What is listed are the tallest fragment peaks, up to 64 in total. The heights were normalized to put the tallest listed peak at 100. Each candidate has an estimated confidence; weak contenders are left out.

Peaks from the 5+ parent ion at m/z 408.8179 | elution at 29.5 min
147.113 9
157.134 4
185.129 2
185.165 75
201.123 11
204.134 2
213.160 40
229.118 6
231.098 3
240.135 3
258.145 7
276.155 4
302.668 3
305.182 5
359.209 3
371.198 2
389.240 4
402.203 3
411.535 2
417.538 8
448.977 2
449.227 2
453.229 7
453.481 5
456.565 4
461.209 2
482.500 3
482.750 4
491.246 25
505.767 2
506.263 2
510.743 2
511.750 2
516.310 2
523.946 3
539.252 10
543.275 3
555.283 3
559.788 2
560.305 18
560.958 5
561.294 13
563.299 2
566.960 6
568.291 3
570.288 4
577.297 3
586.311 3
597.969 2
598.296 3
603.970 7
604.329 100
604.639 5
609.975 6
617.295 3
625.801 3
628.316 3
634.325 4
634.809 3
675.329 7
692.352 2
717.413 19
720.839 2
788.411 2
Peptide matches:
  LVEESVKHSDKLN[Deamidated]GNLEK (confidence 0.95)
  LVEESVKHSDKLNGN[Deamidated]LEK (confidence 0.05)
The doubt is over which residue is modified.
Molecular formula: C87H146N24O32 | Theoretical neutral mass: 2039.0535 Da | Mass error: -0.2 ppm | Explained intensity: 39% | Backbone bonds with an ion: 11 of 17 | Source protein: Kinesin-like protein KIF11 (KIF11, P52732) | Neutral mass: 2039.053 Da | Residues whose order the peaks leave open: L1-V2, S5-K7, S9-K11, G14-N15
Ions assigned (best match):
147.113 9 y1
157.134 4 ?
185.129 2 ?
185.165 75 a2
201.123 11 ?
204.134 2 ?
213.160 40 b2
229.118 6 ?
231.098 3 ?
240.135 3 ?
258.145 7 y2-H2O
276.155 4 y2
302.668 3 ?
305.182 5 ?
359.209 3 ?
371.198 2 ?
389.240 4 y3
402.203 3 ?
411.535 2 ?
417.538 8 ?
448.977 2 ?
449.227 2 ?
453.229 7 b4-H2O
453.481 5 ?
456.565 4 ?
461.209 2 ?
482.500 3 ?
482.750 4 ?
491.246 25 ?
505.767 2 ?
506.263 2 ?
510.743 2 ?
511.750 2 ?
516.310 2 ?
523.946 3 y14³⁺
539.252 10 ?
543.275 3 y5-NH3
555.283 3 ?
559.788 2 y10²⁺
560.305 18 y5
560.958 5 ?
561.294 13 ?
563.299 2 ?
566.960 6 y15³⁺
568.291 3 ?
570.288 4 ?
577.297 3 ?
586.311 3 ?
597.969 2 ?
598.296 3 ?
603.970 7 ?
604.329 100 ?
604.639 5 ?
609.975 6 y16³⁺
617.295 3 ?
625.801 3 ?
628.316 3 y11²⁺
634.325 4 ?
634.809 3 ?
675.329 7 y6
692.352 2 ?
717.413 19 ?
720.839 2 ?
788.411 2 y7

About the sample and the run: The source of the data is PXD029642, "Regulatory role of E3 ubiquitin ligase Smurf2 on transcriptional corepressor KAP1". The specimen is from Homo sapiens. The study asks how the E3 ubiquitin ligase SMURF2 binds, ubiquitinates and regulates the transcriptional corepressor KAP1. FLAG-KAP1 was co-expressed in HEK293T cells with wild-type SMURF2, catalytically inactive SMURF2 (CG) or an empty MYC vector. FLAG-KAP1 complexes were immunoprecipitated and analysed by mass spectrometry to define the KAP1 interactome and its ubiquitination. Recorded for this sample: strain: HEK293T; material: cells; genotype: FLAG-KAP1 overexpression. Proteins were digested with trypsin. Fragmentation: HCD; instrument: Q Exactive.